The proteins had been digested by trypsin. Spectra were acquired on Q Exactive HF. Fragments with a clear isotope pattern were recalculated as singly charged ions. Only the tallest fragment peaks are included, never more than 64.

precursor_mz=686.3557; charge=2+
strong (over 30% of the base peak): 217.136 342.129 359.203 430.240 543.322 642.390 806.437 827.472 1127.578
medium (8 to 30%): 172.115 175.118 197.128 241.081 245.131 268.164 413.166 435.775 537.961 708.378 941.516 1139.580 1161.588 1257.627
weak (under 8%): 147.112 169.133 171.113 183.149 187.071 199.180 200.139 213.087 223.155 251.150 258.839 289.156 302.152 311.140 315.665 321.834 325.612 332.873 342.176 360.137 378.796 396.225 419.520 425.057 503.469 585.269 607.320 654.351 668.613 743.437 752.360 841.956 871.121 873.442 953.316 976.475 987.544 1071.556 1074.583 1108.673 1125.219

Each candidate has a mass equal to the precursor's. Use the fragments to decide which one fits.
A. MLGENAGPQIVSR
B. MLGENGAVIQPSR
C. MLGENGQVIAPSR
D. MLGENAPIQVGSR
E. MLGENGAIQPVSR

It's C: MLGENGQVIAPSR.

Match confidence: firm, 99%
Labelled peaks: 175.118 = y1; 359.203 = y3; 430.240 = y4; 543.322 = y5; 642.390 = y6; 827.472 = y8; 941.516 = y9; 1127.578 = y11; 245.131 = b2; 302.152 = b3; 342.176 = y3-NH3; 217.136 = a2; 171.113 = internal LG; 187.071 = internal GE